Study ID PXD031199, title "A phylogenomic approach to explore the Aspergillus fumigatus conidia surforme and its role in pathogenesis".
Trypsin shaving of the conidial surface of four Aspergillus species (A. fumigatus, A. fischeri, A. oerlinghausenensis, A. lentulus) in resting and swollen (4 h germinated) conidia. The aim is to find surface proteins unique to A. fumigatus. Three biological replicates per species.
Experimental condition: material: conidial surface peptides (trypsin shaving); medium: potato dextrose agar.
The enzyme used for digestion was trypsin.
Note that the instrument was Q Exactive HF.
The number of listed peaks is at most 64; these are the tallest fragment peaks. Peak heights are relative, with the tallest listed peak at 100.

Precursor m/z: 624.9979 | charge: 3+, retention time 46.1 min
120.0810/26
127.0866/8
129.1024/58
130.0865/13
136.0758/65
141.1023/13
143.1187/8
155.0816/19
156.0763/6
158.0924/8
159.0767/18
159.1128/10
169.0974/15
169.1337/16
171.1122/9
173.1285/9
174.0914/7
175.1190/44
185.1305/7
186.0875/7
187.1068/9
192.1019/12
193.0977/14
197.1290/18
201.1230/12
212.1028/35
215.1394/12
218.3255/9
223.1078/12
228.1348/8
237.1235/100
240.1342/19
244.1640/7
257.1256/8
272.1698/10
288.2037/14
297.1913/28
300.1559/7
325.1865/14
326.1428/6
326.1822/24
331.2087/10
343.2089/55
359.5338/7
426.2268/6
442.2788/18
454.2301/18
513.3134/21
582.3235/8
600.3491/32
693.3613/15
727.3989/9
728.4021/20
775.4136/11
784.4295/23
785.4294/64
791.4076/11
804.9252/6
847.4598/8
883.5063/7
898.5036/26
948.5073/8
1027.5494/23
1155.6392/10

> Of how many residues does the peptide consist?
Peptide length = 19 residues.

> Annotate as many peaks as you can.
175.12 [y1] | 343.21 [y3] | 442.28 [y4] | 513.31 [y5] | 600.35 [y6] | 728.40 [y8] | 785.43 [y9] | 898.50 [y10] | 1027.55 [y11] | 1155.64 [y12] | 804.93 [y17(2+)] | 158.09 [y1-NH3] | 326.18 [y3-NH3] | 237.12 [a2] | 127.09 [internal-PG-CO] | 141.10 [internal-PA-CO] | 143.12 [internal-GL-CO] | 155.08 [internal-PG] | 159.08 [internal-AS] | 169.10 [internal-PA] | 169.13 [internal-VP-CO] | 171.11 [internal-GL] | 186.09 [internal-GGA] | 197.13 [internal-VP] | 212.10 [internal-PGG] | 228.13 [internal-GGL] | 300.16 [internal-GLE] | 325.19 [internal-PGGL] | 454.23 [internal-PGGLE] | 582.32 [internal-PGGLEK] | 136.08 [imm Y]

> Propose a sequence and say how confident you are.
TYPGGLEKELGGASAVPAR
Certainty: near certain, 99%

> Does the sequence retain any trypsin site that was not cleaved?
Missed sites: 1, after K8.

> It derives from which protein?
NADH:ubiquinone oxidoreductase kD subunit (NFIA_115110, A1D9B4, Neosartorya fischeri), residues 129 to 147.